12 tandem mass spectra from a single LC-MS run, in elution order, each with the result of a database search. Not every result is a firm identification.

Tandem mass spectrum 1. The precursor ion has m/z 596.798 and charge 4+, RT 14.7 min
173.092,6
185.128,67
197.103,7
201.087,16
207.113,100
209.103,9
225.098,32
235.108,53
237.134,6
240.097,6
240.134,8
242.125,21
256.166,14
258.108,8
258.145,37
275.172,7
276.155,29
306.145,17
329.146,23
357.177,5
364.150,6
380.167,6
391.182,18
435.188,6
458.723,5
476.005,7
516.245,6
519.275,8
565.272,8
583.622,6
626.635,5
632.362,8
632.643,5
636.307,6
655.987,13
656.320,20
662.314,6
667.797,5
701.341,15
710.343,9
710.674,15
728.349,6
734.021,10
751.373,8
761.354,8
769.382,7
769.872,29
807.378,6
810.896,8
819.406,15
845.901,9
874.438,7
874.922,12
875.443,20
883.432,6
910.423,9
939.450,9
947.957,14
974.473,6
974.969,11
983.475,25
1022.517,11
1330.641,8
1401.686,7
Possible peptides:
- AIAYAEQVHAGNHFNELKDQ[Deamidated]K: confident
Molecular formula: C105H158N30O34
Theoretical neutral mass: 2383.1557 Da
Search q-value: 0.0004
Taxon: Acetivibrio thermocellus
Stretches of unproven order: A1-I2, G11-H13, N15-E16, Q20-K21
Ions assigned: 276.155 (y2); 391.182 (y3); 519.275 (y4); 632.362 (y5); 875.443 (y7); 1022.517 (y8); 1330.641 (y11); 1401.686 (y12); 701.341 (y12(2+)); 769.872 (y13(2+)); 819.406 (y14(2+)); 883.432 (y15(2+)); 947.957 (y16(2+)); 983.475 (y17(2+)); 655.987 (y17(3+)); 710.343 (y18(3+)); 734.021 (y19(3+)); 185.128 (b2); 256.166 (b3); 258.145 (y2-H2O); 761.354 (y13-NH3(2+)); 810.896 (y14-NH3(2+)); 874.438 (y15-H2O(2+)); 874.922 (y15-NH3(2+)); 939.450 (y16-NH3(2+)); 974.473 (y17-H2O(2+)); 974.969 (y17-NH3(2+)); 173.092 (internal-AE-CO); 201.087 (internal-AE); 207.113 (internal-AY-CO); 209.103 (internal-HA); 235.108 (internal-AY); 237.134 (internal-VH); 240.097 (internal-EQ-H2O); 258.108 (internal-EQ); 306.145 (internal-AYA); 329.146 (internal-AEQ); 357.177 (internal-EQV); 364.150 (internal-YAE); 380.167 (internal-HAGN); 435.188 (internal-AYAE); 656.320 (y17(3+) M+1); 710.674 (y18(3+) M+1)

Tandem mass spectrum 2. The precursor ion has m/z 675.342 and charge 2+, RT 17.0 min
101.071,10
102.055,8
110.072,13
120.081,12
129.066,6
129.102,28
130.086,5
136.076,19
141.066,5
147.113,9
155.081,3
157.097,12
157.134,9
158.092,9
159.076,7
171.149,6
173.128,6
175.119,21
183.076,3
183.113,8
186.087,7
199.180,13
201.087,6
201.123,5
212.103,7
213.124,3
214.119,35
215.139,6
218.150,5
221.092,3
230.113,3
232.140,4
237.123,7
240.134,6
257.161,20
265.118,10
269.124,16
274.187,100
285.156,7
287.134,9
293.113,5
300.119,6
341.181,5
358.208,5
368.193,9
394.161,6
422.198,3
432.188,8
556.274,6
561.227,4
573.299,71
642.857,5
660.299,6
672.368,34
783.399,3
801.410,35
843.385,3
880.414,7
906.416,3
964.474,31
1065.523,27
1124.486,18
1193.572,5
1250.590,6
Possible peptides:
- VGGATYQ[Deamidated]VPSDVR: confident
Molecular formula: C58H92N16O21
Theoretical neutral mass: 1348.6623 Da
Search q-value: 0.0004
Taxon: Tepidanaerobacter acetatoxydans
Stretches of unproven order: P9-D11
Ions assigned: 175.119 (y1); 274.187 (y2); 573.299 (y5); 672.368 (y6); 801.410 (y7); 964.474 (y8); 1065.523 (y9); 1193.572 (y11); 1250.590 (y12); 157.097 (b2); 214.119 (b3); 285.156 (b4); 158.092 (y1-NH3); 257.161 (y2-NH3); 556.274 (y5-NH3); 783.399 (y7-H2O); 368.193 (b5-H2O); 660.299 (b7-H2O); 129.102 (a2); 101.071 (internal-GA-CO); 129.066 (internal-GA); 186.087 (internal-GGA); 212.103 (internal-GAT-H2O); 230.113 (internal-GAT); 237.123 (internal-TY-CO); 265.118 (internal-TY); 287.134 (internal-GGAT); 293.113 (internal-YQ[Deamidated]); 300.119 (internal-PSD); 394.161 (internal-TYQ[Deamidated]); 136.076 (immonium Y)

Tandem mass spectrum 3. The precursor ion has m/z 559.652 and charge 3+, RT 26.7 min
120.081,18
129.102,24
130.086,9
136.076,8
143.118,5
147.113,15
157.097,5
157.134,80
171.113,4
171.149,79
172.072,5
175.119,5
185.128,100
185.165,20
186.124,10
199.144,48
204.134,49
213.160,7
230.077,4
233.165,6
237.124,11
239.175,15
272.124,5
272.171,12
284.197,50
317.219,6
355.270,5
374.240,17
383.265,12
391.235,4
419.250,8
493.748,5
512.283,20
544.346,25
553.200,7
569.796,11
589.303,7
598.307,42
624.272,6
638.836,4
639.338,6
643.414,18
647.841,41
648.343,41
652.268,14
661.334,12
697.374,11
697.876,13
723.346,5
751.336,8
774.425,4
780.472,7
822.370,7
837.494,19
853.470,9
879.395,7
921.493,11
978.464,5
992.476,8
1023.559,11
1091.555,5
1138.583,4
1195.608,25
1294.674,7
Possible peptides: not identified

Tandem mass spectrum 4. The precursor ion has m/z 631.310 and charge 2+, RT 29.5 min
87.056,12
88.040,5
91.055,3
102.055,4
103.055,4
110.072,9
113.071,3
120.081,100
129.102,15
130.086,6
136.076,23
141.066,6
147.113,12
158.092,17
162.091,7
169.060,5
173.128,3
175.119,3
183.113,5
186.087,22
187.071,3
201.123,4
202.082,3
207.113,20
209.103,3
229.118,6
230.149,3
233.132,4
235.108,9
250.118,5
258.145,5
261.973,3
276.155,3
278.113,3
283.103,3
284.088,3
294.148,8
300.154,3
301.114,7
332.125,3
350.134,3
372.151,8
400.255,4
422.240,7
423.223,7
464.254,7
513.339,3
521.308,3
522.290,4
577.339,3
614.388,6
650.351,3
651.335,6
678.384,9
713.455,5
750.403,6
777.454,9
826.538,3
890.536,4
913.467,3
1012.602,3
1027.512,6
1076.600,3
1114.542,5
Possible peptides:
- FSNYVEVFQ[Deamidated]K: confident
Molecular formula: C60H84N12O18
Theoretical neutral mass: 1260.6027 Da
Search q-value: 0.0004
Taxon: Acetivibrio thermocellus
Stretches of unproven order: none
Ions assigned: 147.113 (y1); 276.155 (y2); 423.223 (y3); 522.290 (y4); 651.335 (y5); 750.403 (y6); 913.467 (y7); 1027.512 (y8); 1114.542 (y9); 235.108 (b2); 129.102 (y1-H2O); 130.086 (y1-NH3); 258.145 (y2-H2O); 332.125 (b3-NH3); 207.113 (a2); 201.123 (internal-VE-CO); 202.082 (internal-SN); 229.118 (internal-VE); 250.118 (internal-NY-CO); 278.113 (internal-NY); 87.056 (immonium N); 102.055 (immonium E); 120.081 (immonium F); 136.076 (immonium Y)

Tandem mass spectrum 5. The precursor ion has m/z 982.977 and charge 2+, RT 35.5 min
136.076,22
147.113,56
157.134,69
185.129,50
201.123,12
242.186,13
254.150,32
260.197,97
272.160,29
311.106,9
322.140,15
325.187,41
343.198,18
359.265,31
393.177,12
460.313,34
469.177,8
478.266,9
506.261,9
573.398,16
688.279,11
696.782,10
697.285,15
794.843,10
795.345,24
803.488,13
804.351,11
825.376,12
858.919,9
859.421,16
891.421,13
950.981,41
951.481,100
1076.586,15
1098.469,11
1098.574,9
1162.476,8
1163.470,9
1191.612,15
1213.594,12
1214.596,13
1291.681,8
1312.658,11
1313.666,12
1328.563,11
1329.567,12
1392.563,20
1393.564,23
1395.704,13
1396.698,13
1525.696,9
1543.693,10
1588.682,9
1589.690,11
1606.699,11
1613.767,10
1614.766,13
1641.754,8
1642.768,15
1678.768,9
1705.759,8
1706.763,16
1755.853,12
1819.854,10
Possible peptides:
- AISAYM[Oxidation]VDTGDTELTVLK, carrying a sodium ion in place of a proton (+21.982 Da) at an undetermined site: probable
Taxon: Acetivibrio thermocellus
Ions assigned: 147.113 (y1); 260.197 (y2); 359.265 (y3); 460.313 (y4); 573.398 (y5); 803.488 (y7); 1076.586 (y10); 1213.594 (y11); 1312.658 (y12); 185.129 (b2); 272.160 (b3); 343.198 (b4); 506.261 (b5); 1162.476 (b11); 1392.563 (b13); 1606.699 (b15); 1705.759 (b16); 242.186 (y2-H2O); 1395.704 (y13-CH4SO); 254.150 (b3-H2O); 325.187 (b4-H2O); 825.376 (b8-CH4SO); 1098.469 (b11-CH4SO); 1328.563 (b13-CH4SO); 1588.682 (b15-H2O); 1641.754 (b16-CH4SO); 157.134 (a2); 478.266 (a5); 950.981 (parent-CH4SO(2+)); 201.123 (internal-IS); 311.106 (internal-YM[Oxidation]); 322.140 (internal-SAY); 469.177 (internal-SAYM[Oxidation]); 136.076 (immonium Y); 1163.470 (b11 M+1); 1214.596 (y11 M+1); 1313.666 (y12 M+1); 1329.567 (b13-CH4SO M+1); 1393.564 (b13 M+1); 1396.698 (y13-CH4SO M+1); 1589.690 (b15-H2O M+1); 1642.768 (b16-CH4SO M+1); 1706.763 (b16 M+1)

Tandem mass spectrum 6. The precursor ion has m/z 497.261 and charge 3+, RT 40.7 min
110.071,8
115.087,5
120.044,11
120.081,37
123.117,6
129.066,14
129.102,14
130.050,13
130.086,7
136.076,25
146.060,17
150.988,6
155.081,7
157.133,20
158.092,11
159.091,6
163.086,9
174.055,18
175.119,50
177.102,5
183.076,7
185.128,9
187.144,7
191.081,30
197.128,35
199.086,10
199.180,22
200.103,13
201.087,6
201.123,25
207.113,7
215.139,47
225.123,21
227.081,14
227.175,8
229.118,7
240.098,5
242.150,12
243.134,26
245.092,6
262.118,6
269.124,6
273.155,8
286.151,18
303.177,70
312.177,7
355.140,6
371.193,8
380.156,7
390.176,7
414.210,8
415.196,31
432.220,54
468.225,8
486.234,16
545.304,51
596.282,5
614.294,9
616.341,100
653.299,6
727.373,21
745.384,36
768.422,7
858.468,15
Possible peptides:
- ELW[Trp->Kynurenin]AQLEALEQR: probable
Molecular formula: C65H104N18O22
Theoretical neutral mass: 1488.7573 Da
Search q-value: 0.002
Taxon: Acetivibrio thermocellus
Stretches of unproven order: E1-L2, W3-Q5
Ions assigned: 175.119 (y1); 303.177 (y2); 432.220 (y3); 545.304 (y4); 273.155 (y4(2+)); 616.341 (y5); 858.468 (y7); 243.134 (b2); 745.384 (b6); 158.092 (y1-NH3); 286.151 (y2-NH3); 414.210 (y3-H2O); 225.123 (b2-H2O); 415.196 (b3-H2O); 486.234 (b4-H2O); 614.294 (b5-H2O); 727.373 (b6-H2O); 215.139 (a2); 157.133 (internal-AL-CO); 183.076 (internal-EA-H2O); 185.128 (internal-AL); 200.103 (internal-AQ); 201.087 (internal-EA); 242.150 (internal-QL); 262.118 (internal-W[Trp->Kynurenin]A); 371.193 (internal-QLE); 390.176 (internal-W[Trp->Kynurenin]AQ); 159.091 (immonium W)

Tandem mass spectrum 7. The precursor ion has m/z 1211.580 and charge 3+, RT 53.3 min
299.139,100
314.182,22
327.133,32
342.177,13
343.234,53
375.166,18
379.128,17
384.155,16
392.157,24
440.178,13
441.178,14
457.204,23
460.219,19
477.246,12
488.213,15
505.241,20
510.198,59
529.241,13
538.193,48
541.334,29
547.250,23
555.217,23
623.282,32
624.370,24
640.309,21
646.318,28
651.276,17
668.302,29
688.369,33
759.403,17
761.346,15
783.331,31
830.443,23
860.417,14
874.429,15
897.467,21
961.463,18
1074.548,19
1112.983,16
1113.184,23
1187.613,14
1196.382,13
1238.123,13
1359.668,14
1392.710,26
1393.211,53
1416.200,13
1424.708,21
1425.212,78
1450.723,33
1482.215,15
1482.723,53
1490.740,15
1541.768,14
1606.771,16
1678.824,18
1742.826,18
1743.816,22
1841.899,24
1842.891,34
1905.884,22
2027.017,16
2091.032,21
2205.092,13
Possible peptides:
- YYGGNIDPN[Deamidated]YTAVLAIYHDSSEIITGDM[Oxidation]PTPVK as its M+1 isotope: likely
- YYGGNIDPNYTAVLAIYHDSSEIITGDM[Oxidation]PTPVK as its M+2 isotope: unlikely
A deamidated peptide is hard to tell from a heavier isotope of the unmodified one.
Taxon: Acetivibrio thermocellus
Ions assigned (top candidate): 343.234 (y3); 541.334 (y5); 688.369 (y6); 860.417 (y8); 961.463 (y9); 1074.548 (y10); 1490.740 (y14); 1742.826 (y16); 1905.884 (y17); 1425.212 (y26(2+)); 1482.723 (y27(2+)); 327.133 (b2); 384.155 (b3); 441.178 (b4); 555.217 (b5); 668.302 (b6); 783.331 (b7); 624.370 (y6-CH4SO); 897.467 (y9-CH4SO); 1541.768 (y15-CH4SO); 1678.824 (y16-CH4SO); 1841.899 (y17-CH4SO); 1416.200 (y26-H2O(2+)); 538.193 (b5-NH3); 651.276 (b6-NH3); 299.139 (a2); 640.309 (a6); 342.177 (internal-GGNI); 392.157 (internal-YGGN); 529.241 (internal-IYHD); 1743.816 (y16 M+1); 1842.891 (y17-CH4SO M+1)

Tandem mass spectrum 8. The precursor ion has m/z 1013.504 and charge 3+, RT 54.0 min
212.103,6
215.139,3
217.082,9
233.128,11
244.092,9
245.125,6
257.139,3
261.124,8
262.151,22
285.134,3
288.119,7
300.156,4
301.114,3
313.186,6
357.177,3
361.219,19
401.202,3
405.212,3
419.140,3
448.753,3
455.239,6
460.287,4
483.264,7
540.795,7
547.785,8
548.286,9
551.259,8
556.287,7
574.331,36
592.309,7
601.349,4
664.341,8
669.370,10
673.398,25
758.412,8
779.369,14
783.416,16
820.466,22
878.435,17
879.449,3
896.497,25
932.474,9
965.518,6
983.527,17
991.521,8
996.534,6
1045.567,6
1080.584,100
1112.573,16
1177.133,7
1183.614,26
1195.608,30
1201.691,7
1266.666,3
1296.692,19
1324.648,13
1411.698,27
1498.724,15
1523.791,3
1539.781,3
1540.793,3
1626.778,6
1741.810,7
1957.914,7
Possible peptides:
- HFGLTLNLSEALDQSSEDPYFVNVVSR as its M+1 isotope: confident
Molecular formula: C135H205N35O45
Theoretical neutral mass: 3036.4829 Da
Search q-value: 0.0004
Taxon: Coprothermobacter proteolyticus
Stretches of unproven order: H1-F2, G3-L4, P19-Y20, S26-R27
Ions assigned: 262.151 (y2); 361.219 (y3); 460.287 (y4); 574.331 (y5); 673.398 (y6); 820.466 (y7); 1080.584 (y9); 540.795 (y9(2+)); 1195.608 (y10); 1324.648 (y11); 1498.724 (y13); 1626.778 (y14); 1741.810 (y15); 285.134 (b2); 455.239 (b4); 556.287 (b5); 669.370 (b6); 783.416 (b7); 896.497 (b8); 448.753 (b8(2+)); 983.527 (b9); 1112.573 (b10); 1183.614 (b11); 592.309 (b11(2+)); 1296.692 (b12); 1539.781 (b14); 1957.914 (b18); 245.125 (y2-NH3); 965.518 (b9-H2O); 483.264 (b9-H2O(2+)); 547.785 (b10-H2O(2+)); 257.139 (a2); 215.139 (internal-LT); 217.082 (internal-SE); 233.128 (internal-PY-CO); 244.092 (internal-DQ); 261.124 (internal-PY); 288.119 (internal-SEA); 300.156 (internal-ALD); 313.186 (internal-VNV); 357.177 (internal-LDQ); 401.202 (internal-LSEA); 419.140 (internal-SSED); 548.286 (b10-H2O(2+) M+1); 1540.793 (b14 M+1)

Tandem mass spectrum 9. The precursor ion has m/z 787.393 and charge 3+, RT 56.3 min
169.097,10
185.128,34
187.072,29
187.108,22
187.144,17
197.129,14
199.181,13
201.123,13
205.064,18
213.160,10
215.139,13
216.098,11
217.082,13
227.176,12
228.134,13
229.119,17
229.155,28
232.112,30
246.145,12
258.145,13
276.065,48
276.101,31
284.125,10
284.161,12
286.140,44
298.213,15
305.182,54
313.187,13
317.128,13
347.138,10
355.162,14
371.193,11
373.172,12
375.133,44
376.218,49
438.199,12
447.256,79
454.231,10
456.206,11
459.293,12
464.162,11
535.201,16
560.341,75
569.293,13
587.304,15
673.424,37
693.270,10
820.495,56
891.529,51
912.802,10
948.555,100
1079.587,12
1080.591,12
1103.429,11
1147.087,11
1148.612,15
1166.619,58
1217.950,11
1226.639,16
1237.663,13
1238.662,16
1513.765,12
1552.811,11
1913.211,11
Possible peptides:
- ADVSTIC[Carbamidomethyl]VGM[Oxidation]AASMGAFLLAAGTK as its M+2 isotope: confident
Molecular formula: C100H168N26O33S3
Theoretical neutral mass: 2357.1429 Da
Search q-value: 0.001
Taxon: Thermoclostridium stercorarium
Stretches of unproven order: A1-D2, T5-I6, C7-A11, G22-K24
Ions assigned: 305.182 (y3); 376.218 (y4); 447.256 (y5); 560.341 (y6); 673.424 (y7); 820.495 (y8); 891.529 (y9); 948.555 (y10); 1079.587 (y11); 1166.619 (y12); 1237.663 (y13); 187.072 (b2); 286.140 (b3); 373.172 (b4); 587.304 (b6); 1148.612 (y12-H2O); 355.162 (b4-H2O); 456.206 (b5-H2O); 569.293 (b6-H2O); 258.145 (a3); 169.097 (internal-VS-H2O); 185.128 (internal-LA); 187.108 (internal-VS); 187.144 (internal-TI-CO); 197.129 (internal-TI-H2O); 199.181 (internal-LL-CO); 205.064 (internal-GM[Oxidation]); 215.139 (internal-TI); 227.176 (internal-LL); 276.101 (internal-GM[Oxidation]A); 298.213 (internal-LLA); 313.187 (internal-LAAG); 317.128 (internal-C[Carbamidomethyl]VG); 347.138 (internal-GM[Oxidation]AA); 464.162 (internal-C[Carbamidomethyl]VGM[Oxidation]); 1080.591 (y11 M+1); 1238.662 (y13 M+1)

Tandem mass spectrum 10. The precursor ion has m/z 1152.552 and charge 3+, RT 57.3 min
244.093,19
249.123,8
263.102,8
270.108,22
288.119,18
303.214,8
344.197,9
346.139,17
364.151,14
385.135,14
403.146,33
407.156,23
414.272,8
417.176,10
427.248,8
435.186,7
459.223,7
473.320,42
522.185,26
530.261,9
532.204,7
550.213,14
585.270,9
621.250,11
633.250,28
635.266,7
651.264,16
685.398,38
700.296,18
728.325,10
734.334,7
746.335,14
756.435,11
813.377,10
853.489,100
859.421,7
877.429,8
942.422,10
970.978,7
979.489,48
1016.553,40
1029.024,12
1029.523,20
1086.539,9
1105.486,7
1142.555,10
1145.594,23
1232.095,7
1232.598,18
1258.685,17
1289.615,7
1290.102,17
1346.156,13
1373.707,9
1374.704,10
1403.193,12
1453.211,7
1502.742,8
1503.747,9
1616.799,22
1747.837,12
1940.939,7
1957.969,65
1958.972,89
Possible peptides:
- DTADFTLLDYQDVPLMNEDIEYPAPDAVKR as its M+1 isotope: confident
Molecular formula: C153H232N36O53S
Theoretical neutral mass: 3453.6286 Da
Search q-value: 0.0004
Taxon: Acetivibrio thermocellus
Stretches of unproven order: D1-A3, Y10-Q11, P14-L15, P25-D26, A27-V28, K29-R30
Ions assigned: 303.214 (y2); 473.320 (y4); 685.398 (y6); 756.435 (y7); 853.489 (y8); 427.248 (y8(2+)); 1016.553 (y9); 1145.594 (y10); 1258.685 (y11); 1373.707 (y12); 1502.742 (y13); 1616.799 (y14); 1747.837 (y15); 1957.969 (y17); 979.489 (y17(2+)); 1029.024 (y18(2+)); 1086.539 (y19(2+)); 1232.095 (y21(2+)); 1289.615 (y22(2+)); 1346.156 (y23(2+)); 1453.211 (y25(2+)); 288.119 (b3); 403.146 (b4); 550.213 (b5); 651.264 (b6); 877.429 (b8); 1940.939 (y17-NH3); 970.978 (y17-NH3(2+)); 270.108 (b3-H2O); 385.135 (b4-H2O); 532.204 (b5-H2O); 633.250 (b6-H2O); 746.335 (b7-H2O); 859.421 (b8-H2O); 244.093 (internal-QD); 249.123 (internal-FT); 263.102 (internal-DF); 346.139 (internal-DFT-H2O); 364.151 (internal-DFT); 407.156 (internal-DYQ); 435.186 (internal-TADF); 522.185 (internal-DYQD); 585.270 (internal-PLMNE); 700.296 (internal-PLMNED); 1029.523 (y18(2+) M+1); 1232.598 (y21(2+) M+1); 1374.704 (y12 M+1); 1503.747 (y13 M+1); 1958.972 (y17 M+1)

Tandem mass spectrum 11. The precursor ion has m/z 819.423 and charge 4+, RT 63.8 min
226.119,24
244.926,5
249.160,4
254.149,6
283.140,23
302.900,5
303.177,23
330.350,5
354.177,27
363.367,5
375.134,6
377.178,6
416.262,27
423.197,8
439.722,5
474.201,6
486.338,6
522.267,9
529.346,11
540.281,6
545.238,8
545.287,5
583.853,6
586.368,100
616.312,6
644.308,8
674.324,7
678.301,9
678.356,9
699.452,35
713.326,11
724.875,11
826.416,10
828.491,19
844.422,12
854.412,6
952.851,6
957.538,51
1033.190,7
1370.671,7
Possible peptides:
- AVEC[Carbamidomethyl]ALSLIPQGASVAWGGSM[Oxidation]TLEEIGLIQR as its M+2 isotope: likely
- AVEC[Carbamidomethyl]ALSLIPQGASVAW[Oxidation]GGSMTLEEIGLIQR as its M+2 isotope: unlikely
The fragments leave the site open.
Taxon: Acetivibrio thermocellus
Ions assigned (top candidate): 303.177 (y2); 416.262 (y3); 529.346 (y4); 586.368 (y5); 699.452 (y6); 828.491 (y7); 957.538 (y8); 644.308 (b6); 844.422 (b8); 713.326 (b7-H2O); 826.416 (b8-H2O); 616.312 (a6); 226.119 (internal-PQ); 283.140 (internal-PQG); 354.177 (internal-PQGA); 474.201 (internal-EC[Carbamidomethyl]AL); 540.281 (internal-PQGASV)

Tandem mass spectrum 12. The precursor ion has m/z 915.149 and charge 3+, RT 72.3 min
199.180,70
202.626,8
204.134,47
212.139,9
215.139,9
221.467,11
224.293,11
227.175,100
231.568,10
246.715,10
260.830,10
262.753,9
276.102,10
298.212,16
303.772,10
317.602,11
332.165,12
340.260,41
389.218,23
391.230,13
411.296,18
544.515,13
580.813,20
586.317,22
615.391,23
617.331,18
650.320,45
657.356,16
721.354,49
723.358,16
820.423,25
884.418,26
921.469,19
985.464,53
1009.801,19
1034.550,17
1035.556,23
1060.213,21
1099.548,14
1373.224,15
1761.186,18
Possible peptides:
- LIIAGFGGQGVMAMGQLLTYAGM[Oxidation]IEGK as its M+1 isotope: probable
Molecular formula: C122H200N30O35S3
Theoretical neutral mass: 2741.3955 Da
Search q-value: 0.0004
Taxon: Tepidimicrobium xylanilyticum
Stretches of unproven order: G5-F6, G7-L18, G22-E25, G26-K27
Ions assigned: 204.134 (y2); 650.320 (y6); 721.354 (y7); 884.418 (y8); 985.464 (y9); 227.175 (b2); 340.260 (b3); 411.296 (b4); 615.391 (b6); 586.317 (y6-CH4SO); 657.356 (y7-CH4SO); 820.423 (y8-CH4SO); 921.469 (y9-CH4SO); 1034.550 (y10-CH4SO); 199.180 (a2); 215.139 (internal-LT); 276.102 (internal-AGM[Oxidation]); 298.212 (internal-IIA); 389.218 (internal-IAGF); 1035.556 (y10-CH4SO M+1)

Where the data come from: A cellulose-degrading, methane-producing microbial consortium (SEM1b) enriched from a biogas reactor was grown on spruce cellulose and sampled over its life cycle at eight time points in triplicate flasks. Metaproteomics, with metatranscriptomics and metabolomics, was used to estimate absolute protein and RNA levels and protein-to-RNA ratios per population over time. Recorded for this sample: organism: SEM1b microbial consortium (Ruminiclostridium thermocellum, Coprothermobacter proteolyticus, Methanothermobacter thermautotrophicus and others); material: cells from culture; medium: spruce cellulose medium; time: 13 h. The peptides come from proteins digested with trypsin. The measurements used Q Exactive as the mass spectrometer and HCD for fragmentation.